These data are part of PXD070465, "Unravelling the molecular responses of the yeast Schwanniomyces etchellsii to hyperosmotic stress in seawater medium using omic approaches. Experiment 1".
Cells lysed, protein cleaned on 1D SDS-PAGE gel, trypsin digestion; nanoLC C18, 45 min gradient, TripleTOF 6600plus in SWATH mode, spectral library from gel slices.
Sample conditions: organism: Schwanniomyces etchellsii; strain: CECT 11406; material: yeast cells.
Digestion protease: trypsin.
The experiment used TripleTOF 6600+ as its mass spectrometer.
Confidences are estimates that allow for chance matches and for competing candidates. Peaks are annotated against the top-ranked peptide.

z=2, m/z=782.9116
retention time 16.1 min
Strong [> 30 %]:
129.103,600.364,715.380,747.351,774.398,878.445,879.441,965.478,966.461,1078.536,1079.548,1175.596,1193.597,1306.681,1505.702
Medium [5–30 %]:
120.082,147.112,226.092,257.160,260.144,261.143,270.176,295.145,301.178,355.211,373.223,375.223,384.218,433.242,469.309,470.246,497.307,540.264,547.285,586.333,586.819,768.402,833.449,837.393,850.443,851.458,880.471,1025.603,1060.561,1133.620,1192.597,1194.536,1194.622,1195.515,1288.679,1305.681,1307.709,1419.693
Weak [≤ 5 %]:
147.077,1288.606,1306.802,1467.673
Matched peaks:
y1: 147.11
y4: 433.24
y5: 547.29
y7: 715.38
y8: 878.45
y9: 965.48
y10: 1078.54
y11: 1192.60
y12: 1305.68
b2: 260.14
b3: 373.22
b5: 600.36
b7: 850.44
y1-H2O: 129.10
y2-H2O: 257.16
y10-H2O: 1060.56
y12-NH3: 1288.68
b3-H2O: 355.21
b4-NH3: 470.25
prec-NH3^2: 774.40
Matches:
* MKLNISYPANGTQK - 0.99
Molecular formula: C68H113N19O21S | Monoisotopic mass: 1563.8079 Da | Error: +0.5 ppm | Share of listed intensity explained: 39% | Bond coverage: 9 of 13 | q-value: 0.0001